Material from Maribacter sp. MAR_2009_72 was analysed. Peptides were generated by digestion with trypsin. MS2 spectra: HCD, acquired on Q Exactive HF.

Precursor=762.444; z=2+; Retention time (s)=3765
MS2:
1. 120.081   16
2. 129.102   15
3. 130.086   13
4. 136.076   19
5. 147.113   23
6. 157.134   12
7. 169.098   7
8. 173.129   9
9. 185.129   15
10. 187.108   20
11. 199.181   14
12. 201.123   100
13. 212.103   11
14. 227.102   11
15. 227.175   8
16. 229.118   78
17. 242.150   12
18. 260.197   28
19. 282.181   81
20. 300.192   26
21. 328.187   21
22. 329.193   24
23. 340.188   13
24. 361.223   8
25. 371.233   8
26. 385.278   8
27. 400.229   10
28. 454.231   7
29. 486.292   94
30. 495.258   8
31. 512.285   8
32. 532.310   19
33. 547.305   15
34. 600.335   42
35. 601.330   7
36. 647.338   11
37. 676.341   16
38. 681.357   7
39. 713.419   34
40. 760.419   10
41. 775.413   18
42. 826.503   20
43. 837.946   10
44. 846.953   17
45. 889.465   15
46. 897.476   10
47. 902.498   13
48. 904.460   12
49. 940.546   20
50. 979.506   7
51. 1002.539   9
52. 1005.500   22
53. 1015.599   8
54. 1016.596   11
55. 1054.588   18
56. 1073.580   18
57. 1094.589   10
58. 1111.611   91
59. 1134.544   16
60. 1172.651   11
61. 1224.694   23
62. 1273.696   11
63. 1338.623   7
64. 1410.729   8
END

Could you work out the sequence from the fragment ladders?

Precursor at m/z 762.444 and 2+, hence neutral mass 1522.873 Da.

The y series goes from the C-terminus, and its starting value is water plus a proton (19.018):
y1 147.113: +128.095 = K
y2 260.197: +113.084 = L/I
y4 486.292: +226.095 = a gap consistent with E + P
y5 600.335: +114.043 = N
y6 713.419: +113.084 = L/I
y7 826.503: +113.084 = L/I
y8 940.546: +114.043 = N
y9 1054.588: +114.042 = N
y10 1111.611: +57.023 = G
y11 1224.694: +113.083 = L/I
From the last y ion to the whole peptide (MH+): 299.19 = an unresolved gap

b ions, from the N-terminus, starting at a proton (1.007):
b2 187.108: +186.101 = a gap consistent with S + V
b3 300.192: +113.084 = L/I

These steps get as far as <186.101>LLGNNLLN<226.095>LK, leaving the gaps open. Mass does not tell L from I, so L stands for either.

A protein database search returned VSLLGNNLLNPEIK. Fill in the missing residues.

VS accounts for the 186.101 gap (calc. 186.100).
PE accounts for the 226.095 gap (calc. 226.095).
The peptide's calculated mass is 1522.872 Da.

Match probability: 99%
Ions assigned: 147.113 -> y1 +K | 260.197 -> y2 +I | 486.292 -> y4 +PE | 600.335 -> y5 +N | 713.419 -> y6 +L | 826.503 -> y7 +L | 940.546 -> y8 +N | 1054.588 -> y9 +N | 1111.611 -> y10 +G | 1224.694 -> y11 +L | 187.108 -> b2 +VS | 300.192 -> b3 +L | 129.102 -> y1-H2O | 130.086 -> y1-NH3 | 371.233 -> y3-H2O | 1094.589 -> y10-NH3 | 547.305 -> y10-H2O++ | 169.098 -> b2-H2O | 282.181 -> b3-H2O | 681.357 -> b7-NH3 | 173.129 -> int SL-CO | 199.181 -> int LL-CO | 201.123 -> int SL | 212.103 -> int NP | 227.102 -> int PE | 227.175 -> int LL | 340.188 -> int PEI | 454.231 -> int LNPE
Likely co-fragmented peptide: DLVYTPNAHTVAIELDGGASLK (3+, m/z 762.07): 229.118 -> b2 | 328.187 -> b3 | 532.310 -> y6 | 647.338 -> y7 | 760.419 -> y8 | 889.465 -> y9 | 1073.580 -> y11 | 1172.651 -> y12 | 1273.696 -> y13